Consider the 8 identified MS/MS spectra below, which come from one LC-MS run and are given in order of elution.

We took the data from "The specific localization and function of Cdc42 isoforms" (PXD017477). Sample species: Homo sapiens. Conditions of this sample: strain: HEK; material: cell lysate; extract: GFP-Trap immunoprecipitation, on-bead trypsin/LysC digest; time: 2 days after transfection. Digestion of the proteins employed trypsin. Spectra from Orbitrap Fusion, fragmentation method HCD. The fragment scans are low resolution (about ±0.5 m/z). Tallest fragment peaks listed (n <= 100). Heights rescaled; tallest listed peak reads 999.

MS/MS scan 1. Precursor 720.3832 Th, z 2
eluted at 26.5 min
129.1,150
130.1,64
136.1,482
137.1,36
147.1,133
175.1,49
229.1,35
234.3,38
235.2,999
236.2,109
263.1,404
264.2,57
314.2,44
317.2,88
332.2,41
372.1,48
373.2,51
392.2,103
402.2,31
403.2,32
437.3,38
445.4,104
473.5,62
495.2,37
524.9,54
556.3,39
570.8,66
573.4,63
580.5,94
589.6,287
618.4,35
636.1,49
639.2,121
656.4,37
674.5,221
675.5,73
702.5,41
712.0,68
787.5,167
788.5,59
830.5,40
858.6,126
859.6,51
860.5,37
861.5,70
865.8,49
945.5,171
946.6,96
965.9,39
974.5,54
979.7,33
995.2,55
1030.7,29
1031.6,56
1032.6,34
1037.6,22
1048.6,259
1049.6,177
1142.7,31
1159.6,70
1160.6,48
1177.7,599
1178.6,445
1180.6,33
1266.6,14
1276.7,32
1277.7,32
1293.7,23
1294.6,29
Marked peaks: 235.2: a2; 1177.7: y11; 1178.6: y11 isotope; 263.1: b2; 589.6: y11++; 1048.6: y10; 674.5: y6; 1049.6: y10 isotope; 945.5: y9; 787.5: y7; 129.1: y1-H2O; 147.1: y1; 858.6: y8; 639.2: y12++; 445.4: y4; 392.2: b3; 946.6: y9 isotope; 580.5: y11-H2O++; 317.2: y3; 675.5: y6 isotope; 1159.6: y11-H2O; 573.4: y5; 473.5: y9++; 788.5: y7 isotope; 1031.6: y10-NH3; 524.9: y10++; 859.6: y8 isotope; 556.3: y5-NH3; 495.2: b4; 656.4: y6-H2O; 1032.6: y10-NH3 isotope; 1180.6: b11; 1277.7: y12 isotope; 1276.7: y12; 1293.7: b12
Interpretation: YVECSALTQKGLK
Estimated confidence: 0.90

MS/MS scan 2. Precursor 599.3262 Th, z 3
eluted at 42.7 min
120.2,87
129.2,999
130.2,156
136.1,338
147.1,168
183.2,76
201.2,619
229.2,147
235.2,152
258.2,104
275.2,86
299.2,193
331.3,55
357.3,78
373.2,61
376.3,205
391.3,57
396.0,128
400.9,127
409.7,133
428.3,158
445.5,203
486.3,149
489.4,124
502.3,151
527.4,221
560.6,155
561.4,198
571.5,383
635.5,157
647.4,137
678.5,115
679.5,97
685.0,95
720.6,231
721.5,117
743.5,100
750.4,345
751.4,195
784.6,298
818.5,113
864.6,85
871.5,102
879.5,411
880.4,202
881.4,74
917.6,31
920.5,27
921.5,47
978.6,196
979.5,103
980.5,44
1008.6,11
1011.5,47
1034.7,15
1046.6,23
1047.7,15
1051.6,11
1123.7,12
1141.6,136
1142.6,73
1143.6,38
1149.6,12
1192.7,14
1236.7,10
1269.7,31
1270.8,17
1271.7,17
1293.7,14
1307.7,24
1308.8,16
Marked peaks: 129.2: y1-H2O; 201.2: a2; 879.5: y8; 571.5: y10++; 750.4: y7; 136.1: immonium Y; 784.6: y14++; 720.6: y13++; 527.4: b5; 376.3: y3; 880.4: y8 isotope; 561.4: y15+++; 978.6: y9; 751.4: y7 isotope; 147.1: y1; 428.3: b4; 635.5: y11++; 229.2: b2; 647.4: y6; 1141.6: y10; 489.4: y4; 818.5: b7; 258.2: y2-NH3; 979.5: y9 isotope; 685.0: y12++; 275.2: y2; 357.3: b3; 1142.6: y10 isotope; 1269.7: y11; 917.6: b8; 1307.7: b12; 1046.6: b9; 1270.8: y11 isotope; 1308.8: b12 isotope; 1047.7: b9 isotope; 1149.6: b10; 1236.7: b11
Interpretation: DLKAVKYVECSALTQK
Estimated confidence: 0.90
Protein: Cell division control protein 42 homolog (CDC42, P60953)

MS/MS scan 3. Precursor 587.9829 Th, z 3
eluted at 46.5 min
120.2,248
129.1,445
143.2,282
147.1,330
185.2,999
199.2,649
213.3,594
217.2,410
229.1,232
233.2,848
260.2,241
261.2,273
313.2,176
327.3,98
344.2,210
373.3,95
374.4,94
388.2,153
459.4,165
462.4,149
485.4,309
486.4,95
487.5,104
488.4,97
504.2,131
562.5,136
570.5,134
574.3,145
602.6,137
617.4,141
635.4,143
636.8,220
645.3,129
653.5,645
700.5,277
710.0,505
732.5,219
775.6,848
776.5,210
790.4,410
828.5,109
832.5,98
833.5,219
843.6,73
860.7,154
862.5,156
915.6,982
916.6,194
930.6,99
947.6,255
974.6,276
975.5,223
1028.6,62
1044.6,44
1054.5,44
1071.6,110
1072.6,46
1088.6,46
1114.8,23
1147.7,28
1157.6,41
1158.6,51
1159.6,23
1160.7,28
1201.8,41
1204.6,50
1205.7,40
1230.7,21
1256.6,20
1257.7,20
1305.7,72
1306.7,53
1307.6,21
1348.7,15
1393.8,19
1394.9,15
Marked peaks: 185.2: a2; 775.6: y15++; 653.5: y13++; 213.3: b2; 710.0: y14++; 790.4: y8; 261.2: y2-NH3; 260.2: y2-H2O; 344.2: b3; 462.4: y4; 574.3: y11++; 602.6: y12++; 373.3: y3-H2O; 1305.7: y13; 1306.7: y13 isotope; 1204.6: y12; 1201.8: b12; 1205.7: y12 isotope; 1147.7: y11
Interpretation: VIMITGDNKGTAVAICR
Estimated confidence: 0.90
Protein: Sarcoplasmic/endoplasmic reticulum calcium ATPase 2 (ATP2A2, P16615)

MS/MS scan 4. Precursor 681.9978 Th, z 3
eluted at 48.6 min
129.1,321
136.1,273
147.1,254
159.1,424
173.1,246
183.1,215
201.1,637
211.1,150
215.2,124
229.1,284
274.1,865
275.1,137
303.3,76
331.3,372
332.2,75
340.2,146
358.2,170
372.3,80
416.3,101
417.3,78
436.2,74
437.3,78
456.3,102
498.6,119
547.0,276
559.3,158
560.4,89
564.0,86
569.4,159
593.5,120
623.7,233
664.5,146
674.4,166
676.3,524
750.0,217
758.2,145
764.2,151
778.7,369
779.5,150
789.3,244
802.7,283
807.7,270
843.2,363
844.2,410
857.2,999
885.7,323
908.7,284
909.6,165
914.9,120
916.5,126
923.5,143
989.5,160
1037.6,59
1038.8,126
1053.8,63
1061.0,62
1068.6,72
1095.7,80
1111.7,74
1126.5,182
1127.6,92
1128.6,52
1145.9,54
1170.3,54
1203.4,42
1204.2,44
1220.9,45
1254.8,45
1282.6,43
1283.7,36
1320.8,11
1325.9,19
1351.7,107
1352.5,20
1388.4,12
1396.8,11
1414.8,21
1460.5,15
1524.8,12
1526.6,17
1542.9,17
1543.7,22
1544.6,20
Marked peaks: 274.1: y2; 201.1: a2; 676.3: parent-H2O+++; 844.2: y15++; 778.7: y14++; 885.7: b16++; 229.1: b2; 908.7: y16++; 789.3: y7; 750.0: y13++; 1126.5: y10; 358.2: b3; 674.4: y6; 989.5: y9; 559.3: y5; 211.1: b2-H2O; 1127.6: y10 isotope; 564.0: y10++; 1037.6: b9-H2O; 1254.8: y11
Interpretation: EVEMGPFKHTVDDGLDVR
Estimated confidence: 0.98
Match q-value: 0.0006
Protein: Cullin-associated NEDD8-dissociated protein 2 (CAND2, O75155)
Order taken from the database: E1-V2, P6-F7, T10-V11, G14-D16, V17-R18

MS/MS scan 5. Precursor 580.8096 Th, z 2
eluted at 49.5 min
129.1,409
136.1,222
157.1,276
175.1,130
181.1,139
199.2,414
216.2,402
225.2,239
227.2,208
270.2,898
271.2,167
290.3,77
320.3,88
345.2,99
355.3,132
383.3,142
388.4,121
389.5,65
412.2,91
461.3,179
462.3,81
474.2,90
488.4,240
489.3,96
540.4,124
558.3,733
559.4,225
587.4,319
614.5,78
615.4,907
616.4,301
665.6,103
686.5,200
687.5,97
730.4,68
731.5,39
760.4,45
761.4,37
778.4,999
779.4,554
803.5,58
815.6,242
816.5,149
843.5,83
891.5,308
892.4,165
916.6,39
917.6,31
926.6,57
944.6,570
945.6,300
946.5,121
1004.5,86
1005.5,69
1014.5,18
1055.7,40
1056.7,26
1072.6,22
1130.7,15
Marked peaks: 778.4: y8; 615.4: y7; 270.2: b3; 558.3: y6; 779.4: y8 isotope; 129.1: a2; 891.5: y9; 616.4: y7 isotope; 157.1: b2; 559.4: y6 isotope; 136.1: immonium Y; 461.3: y5; 892.4: y9 isotope; 383.3: b4; 355.3: a4; 1004.5: y10; 290.3: y3-NH3; 1005.5: y10 isotope; 760.4: y8-H2O; 1014.5: b11
Interpretation: GVLLYGPPGCGK
Estimated confidence: 0.90
Protein: Outer mitochondrial transmembrane helix translocase (ATAD1, Q8NBU5)

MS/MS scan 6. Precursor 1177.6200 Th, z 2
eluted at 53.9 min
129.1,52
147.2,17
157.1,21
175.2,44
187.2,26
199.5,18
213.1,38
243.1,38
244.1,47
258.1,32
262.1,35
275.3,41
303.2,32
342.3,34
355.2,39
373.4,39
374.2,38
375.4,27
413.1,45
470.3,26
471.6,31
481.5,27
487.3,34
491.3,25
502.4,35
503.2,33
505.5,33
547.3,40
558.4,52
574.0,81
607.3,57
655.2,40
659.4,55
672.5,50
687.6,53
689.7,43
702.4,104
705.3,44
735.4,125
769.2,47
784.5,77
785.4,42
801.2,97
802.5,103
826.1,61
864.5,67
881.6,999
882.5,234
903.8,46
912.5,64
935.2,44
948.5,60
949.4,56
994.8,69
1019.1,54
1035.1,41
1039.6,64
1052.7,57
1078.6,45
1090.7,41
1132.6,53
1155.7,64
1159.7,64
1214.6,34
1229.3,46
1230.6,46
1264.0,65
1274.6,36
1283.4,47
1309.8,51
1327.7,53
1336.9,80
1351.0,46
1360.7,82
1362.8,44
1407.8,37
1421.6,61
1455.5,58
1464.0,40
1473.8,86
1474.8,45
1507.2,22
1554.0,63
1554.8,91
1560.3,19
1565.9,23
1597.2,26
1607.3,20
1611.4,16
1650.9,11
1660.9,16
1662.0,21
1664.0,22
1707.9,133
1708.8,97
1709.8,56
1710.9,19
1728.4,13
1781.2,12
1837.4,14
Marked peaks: 881.6: y8; 882.5: y8 isotope; 702.4: b7; 801.2: b8; 1473.8: b14; 1360.7: b13; 574.0: b6; 994.8: y9; 864.5: y8-NH3; 1554.0: y14; 948.5: b9; 687.6: y6; 129.1: y1-H2O; 1230.6: b12-NH3; 1474.8: b14 isotope; 1090.7: y10-NH3; 275.3: y2; 502.4: y4; 147.2: y1; 1650.9: b16-NH3
Interpretation: AACQEAQVFGNQLIPPNAQVKK
Estimated confidence: 0.90
Protein: Acylglycerol kinase, mitochondrial (AGK, Q53H12)

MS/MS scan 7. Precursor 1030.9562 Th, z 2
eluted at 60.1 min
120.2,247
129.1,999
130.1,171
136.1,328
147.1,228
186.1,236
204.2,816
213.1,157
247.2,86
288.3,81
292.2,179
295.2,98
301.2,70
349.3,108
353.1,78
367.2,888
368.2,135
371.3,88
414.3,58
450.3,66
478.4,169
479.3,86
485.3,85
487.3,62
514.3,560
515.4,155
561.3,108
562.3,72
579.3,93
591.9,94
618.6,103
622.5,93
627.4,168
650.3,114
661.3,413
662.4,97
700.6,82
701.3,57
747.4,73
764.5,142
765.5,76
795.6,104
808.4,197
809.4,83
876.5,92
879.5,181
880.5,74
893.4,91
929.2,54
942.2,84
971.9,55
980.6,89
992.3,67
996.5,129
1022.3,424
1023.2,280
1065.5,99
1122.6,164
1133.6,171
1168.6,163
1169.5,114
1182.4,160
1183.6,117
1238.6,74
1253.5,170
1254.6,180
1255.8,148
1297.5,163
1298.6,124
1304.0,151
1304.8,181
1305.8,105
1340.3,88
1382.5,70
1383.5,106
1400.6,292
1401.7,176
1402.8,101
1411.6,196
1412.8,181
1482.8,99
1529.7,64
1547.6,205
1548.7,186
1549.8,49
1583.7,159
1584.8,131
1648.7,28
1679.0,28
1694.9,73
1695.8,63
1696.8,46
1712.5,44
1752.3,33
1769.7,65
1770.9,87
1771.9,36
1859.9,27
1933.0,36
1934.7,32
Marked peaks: 129.1: y1-H2O; 367.2: y3; 204.2: y2; 514.3: y4; 1022.3: parent-H2O++; 661.3: y5; 136.1: immonium Y; 1400.6: b13; 120.2: immonium F; 186.1: y2-H2O; 147.1: y1; 1547.6: b14; 808.4: y6; 1411.6: y12; 1548.7: b14 isotope; 879.5: y7; 1412.8: y12 isotope; 292.2: b2; 1401.7: b13 isotope; 1253.5: b12; 478.4: b4; 627.4: b12++; 1168.6: y10; 1297.5: y11; 1182.4: b11; 1583.7: y14; 515.4: y4 isotope; 764.5: b7; 368.2: y3 isotope; 1584.8: y14 isotope; 996.5: b9; 1298.6: y11 isotope; 1169.5: y10 isotope; 650.3: b6; 349.3: b3; 561.3: b5-H2O; 1383.5: b13-NH3; 1482.8: y13; 1065.5: y9; 662.4: y5 isotope; 591.9: b11++; 579.3: b5; 876.5: b8-NH3 or y16-H2O++; 893.4: b8; 809.4: y6 isotope; 765.5: b7 isotope; 880.5: y7 isotope; 747.4: b7-NH3; 1382.5: b13-H2O; 450.3: a4; 1769.7: y16; 1529.7: b14-H2O; 1933.0: y17
Interpretation: KYGETANECGEAFFFYGK
Estimated confidence: 0.90
Protein: Nuclear autoantigenic sperm protein (NASP, P49321)

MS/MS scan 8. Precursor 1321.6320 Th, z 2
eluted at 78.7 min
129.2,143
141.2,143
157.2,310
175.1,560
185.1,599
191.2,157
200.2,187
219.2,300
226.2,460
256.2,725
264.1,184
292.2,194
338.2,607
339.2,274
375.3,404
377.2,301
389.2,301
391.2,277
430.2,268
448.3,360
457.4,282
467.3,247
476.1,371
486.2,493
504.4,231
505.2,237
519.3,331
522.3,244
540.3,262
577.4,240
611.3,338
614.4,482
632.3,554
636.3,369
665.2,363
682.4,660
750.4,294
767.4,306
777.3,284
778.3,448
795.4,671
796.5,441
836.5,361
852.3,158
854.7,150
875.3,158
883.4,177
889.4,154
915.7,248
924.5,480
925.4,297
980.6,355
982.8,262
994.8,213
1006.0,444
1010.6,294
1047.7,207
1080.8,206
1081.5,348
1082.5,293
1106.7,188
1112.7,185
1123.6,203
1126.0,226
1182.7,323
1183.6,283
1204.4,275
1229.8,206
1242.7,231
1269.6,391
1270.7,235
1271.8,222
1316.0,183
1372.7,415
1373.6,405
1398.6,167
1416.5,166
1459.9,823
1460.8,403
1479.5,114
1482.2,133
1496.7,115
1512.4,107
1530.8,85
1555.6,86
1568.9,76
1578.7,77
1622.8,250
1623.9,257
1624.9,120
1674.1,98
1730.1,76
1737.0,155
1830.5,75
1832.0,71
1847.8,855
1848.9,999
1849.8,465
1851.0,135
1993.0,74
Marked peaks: 1848.9: y17 isotope; 1847.8: y17; 1459.9: y14; 256.2: b3; 795.4: b7; 338.2: y2; 185.1: b2; 175.1: y1; 632.3: b6; 486.2: b5-H2O; 614.4: b6-H2O; 924.5: y17++; 778.3: b7-NH3; 1006.0: y18++; 796.5: b7 isotope; 1372.7: y13; 375.3: a4; 1460.8: y14 isotope; 1269.6: y12; 636.3: y5; 836.5: y7; 980.6: y9; 1081.5: y10; 1182.7: y11; 157.2: a2; 767.4: a7; 1082.5: y10 isotope; 777.3: b7-H2O; 1183.6: b10; 1623.9: y15 isotope; 1622.8: y15; 522.3: y4; 505.2: y4-NH3; 1242.7: a11; 504.4: b5; 1229.8: y22++; 1993.0: y18-H2O
Interpretation: AIAFTQYPQYSCSTTGSSLNAIYR
Estimated confidence: 0.90
Protein: Ferrochelatase, mitochondrial (FECH, P22830)